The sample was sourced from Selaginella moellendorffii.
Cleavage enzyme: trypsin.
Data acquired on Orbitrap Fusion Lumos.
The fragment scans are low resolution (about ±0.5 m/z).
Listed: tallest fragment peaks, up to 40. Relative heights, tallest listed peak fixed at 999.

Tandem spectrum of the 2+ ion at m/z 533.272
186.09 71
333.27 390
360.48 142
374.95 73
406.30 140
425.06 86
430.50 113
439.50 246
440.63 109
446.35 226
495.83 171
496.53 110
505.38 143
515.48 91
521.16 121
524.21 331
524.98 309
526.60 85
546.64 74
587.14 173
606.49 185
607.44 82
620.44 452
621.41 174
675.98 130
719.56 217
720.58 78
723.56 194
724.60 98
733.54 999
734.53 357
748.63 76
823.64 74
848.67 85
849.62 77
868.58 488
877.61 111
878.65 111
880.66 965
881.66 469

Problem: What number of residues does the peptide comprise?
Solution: The peptide is 9 residues long.

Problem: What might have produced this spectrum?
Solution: NAFISEAWK (prob. 0.95)

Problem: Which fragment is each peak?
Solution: 620.44 is y5 | 733.54 is y6 | 880.66 is y7 | 186.09 is b2 | 446.35 is b4 | 505.38 is a5 | 333.27 is y2 or b3 | 515.48 is b5-H2O or y4-H2O | 524.21 is p-H2O 2+ | 621.41 is y5 iso1 | 734.53 is y6 iso1 | 881.66 is y7 iso1

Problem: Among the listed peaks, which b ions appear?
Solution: b2 and b4.

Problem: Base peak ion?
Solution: m/z 733.54, ion y6, the last 6 residues (ISEAWK), charge 1+.

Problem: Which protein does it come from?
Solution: Enoyl reductase (ER) domain-containing protein (SELMODRAFT_268499, D8SES2), residues 284 to 292 (other genes whose proteins hold it: 1).